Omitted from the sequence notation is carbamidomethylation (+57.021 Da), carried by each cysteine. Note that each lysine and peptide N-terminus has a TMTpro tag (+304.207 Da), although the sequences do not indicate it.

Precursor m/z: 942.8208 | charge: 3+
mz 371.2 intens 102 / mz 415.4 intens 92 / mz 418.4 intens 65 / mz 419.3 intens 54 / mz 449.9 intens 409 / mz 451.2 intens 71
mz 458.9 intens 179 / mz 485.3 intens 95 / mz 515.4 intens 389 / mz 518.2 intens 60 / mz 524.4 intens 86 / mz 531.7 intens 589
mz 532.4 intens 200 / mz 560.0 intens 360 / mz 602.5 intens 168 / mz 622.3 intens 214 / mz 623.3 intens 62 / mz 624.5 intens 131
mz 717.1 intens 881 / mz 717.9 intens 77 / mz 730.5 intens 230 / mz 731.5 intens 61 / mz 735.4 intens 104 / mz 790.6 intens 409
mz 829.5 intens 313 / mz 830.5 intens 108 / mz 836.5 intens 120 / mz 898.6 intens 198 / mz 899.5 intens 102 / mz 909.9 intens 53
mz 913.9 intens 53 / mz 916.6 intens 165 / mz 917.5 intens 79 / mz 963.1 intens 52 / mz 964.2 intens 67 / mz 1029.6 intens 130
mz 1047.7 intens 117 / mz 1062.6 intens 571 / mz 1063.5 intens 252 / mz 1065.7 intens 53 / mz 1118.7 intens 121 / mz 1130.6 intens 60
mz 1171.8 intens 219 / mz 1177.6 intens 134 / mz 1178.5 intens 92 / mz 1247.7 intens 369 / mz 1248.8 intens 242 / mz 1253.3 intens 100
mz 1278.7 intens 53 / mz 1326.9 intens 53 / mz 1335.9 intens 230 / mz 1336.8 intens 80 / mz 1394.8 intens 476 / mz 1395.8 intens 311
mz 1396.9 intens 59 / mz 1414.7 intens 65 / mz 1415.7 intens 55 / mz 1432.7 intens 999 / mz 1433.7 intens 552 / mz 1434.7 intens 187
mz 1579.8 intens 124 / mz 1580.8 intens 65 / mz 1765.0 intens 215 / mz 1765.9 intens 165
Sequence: LLAQVSMAEFPGTDPETLHYFR [99%]
PTMs: only the fixed ones
Chemical formula: C123[13C]7H197N29[15N]2O37S
Mass error: +0.8 ppm
Backbone bonds with an ion: 18 of 21
Residues whose order the peaks leave open: L2-A3, P11-G12, P15-E16
Marked peaks:
485.3  y3
622.3  y4
735.4  y5
836.5  y6
1062.6  y8
1177.6  y9
1278.7  y10
1432.7  y12
717.1  y12^2
1579.8  y13
790.6  y13^2
418.4  b1
602.5  b3
730.5  b4
829.5  b5
415.4  b5^2
916.6  b6
458.9  b6^2
1047.7  b7
524.4  b7^2
1118.7  b8
560.0  b8^2
1247.7  b9
624.5  b9^2
1394.8  b10
1765.0  b14
1171.8  b19^2
1253.3  b20^2
1326.9  b21^2
1414.7  y12-H2O
898.6  b6-H2O
1029.6  b7-H2O
623.3  y4 M+1
731.5  b4 M+1
830.5  b5 M+1
899.5  b6-H2O M+1
917.5  b6 M+1
1063.5  y8 M+1
1178.5  y9 M+1
1248.8  b9 M+1
1395.8  b10 M+1
1415.7  y12-H2O M+1
1433.7  y12 M+1
1580.8  y13 M+1
1765.9  b14 M+1

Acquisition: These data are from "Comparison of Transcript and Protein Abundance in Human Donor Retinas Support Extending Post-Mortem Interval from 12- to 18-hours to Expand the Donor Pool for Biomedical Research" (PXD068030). This sample is of Homo sapiens origin. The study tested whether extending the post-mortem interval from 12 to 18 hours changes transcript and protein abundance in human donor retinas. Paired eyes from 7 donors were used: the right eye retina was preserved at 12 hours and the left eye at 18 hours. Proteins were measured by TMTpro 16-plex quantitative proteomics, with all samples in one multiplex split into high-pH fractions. Recorded for this sample: material: retina (macular punch inferior to fovea); mixed in multiplex: post-mortem interval 12 h and 18 h, 7 donors; fraction: high pH fraction 30% acetonitrile. Digestion: trypsin. Spectra from Orbitrap Eclipse, fragmentation method CID. Fragments were measured at unit resolution, so match them within 0.5 m/z.